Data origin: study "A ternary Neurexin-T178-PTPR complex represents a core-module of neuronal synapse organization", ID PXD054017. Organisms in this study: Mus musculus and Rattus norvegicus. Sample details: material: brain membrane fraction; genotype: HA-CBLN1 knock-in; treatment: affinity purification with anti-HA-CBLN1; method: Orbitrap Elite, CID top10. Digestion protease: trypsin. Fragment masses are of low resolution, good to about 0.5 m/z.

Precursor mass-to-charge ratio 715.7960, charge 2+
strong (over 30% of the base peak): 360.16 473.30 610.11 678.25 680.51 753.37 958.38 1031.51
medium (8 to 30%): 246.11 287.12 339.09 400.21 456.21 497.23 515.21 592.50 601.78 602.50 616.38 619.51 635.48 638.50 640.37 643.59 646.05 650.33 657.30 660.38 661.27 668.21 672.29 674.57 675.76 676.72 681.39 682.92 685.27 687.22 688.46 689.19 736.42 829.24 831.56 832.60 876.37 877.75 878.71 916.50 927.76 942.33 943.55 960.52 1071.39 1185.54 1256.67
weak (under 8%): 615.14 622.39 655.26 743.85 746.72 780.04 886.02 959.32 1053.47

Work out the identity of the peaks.
246.11 = y2 +AR, 360.16 = y3 +N, 473.30 = y4 +L, 753.37 = y6 +C[Trioxidation]E, 916.50 = y7 +Y, 1031.51 = y8 +D, 287.12 = b3 +NGD, 400.21 = b4 +I, 515.21 = b5 +D, 678.25 = b6 +Y, 829.24 = b7 +C[Trioxidation], 958.38 = b8 +E, 1071.39 = b9 +L, 1185.54 = b10 +N, 497.23 = b5-H2O, 660.38 = b6-H2O, 661.27 = b6-NH3, 1053.47 = b9-H2O, 959.32 = b8 M+1

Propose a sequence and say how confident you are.
NGDIDYC[Trioxidation]ELNAR (probable)

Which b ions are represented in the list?
b3, b4, b5, b6, b7, b8, b9 and b10.

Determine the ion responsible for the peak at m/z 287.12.
Assignment for m/z 287.12: b3, i.e. the first 3 residues (NGD), charge 1+.

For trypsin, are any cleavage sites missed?
No, none.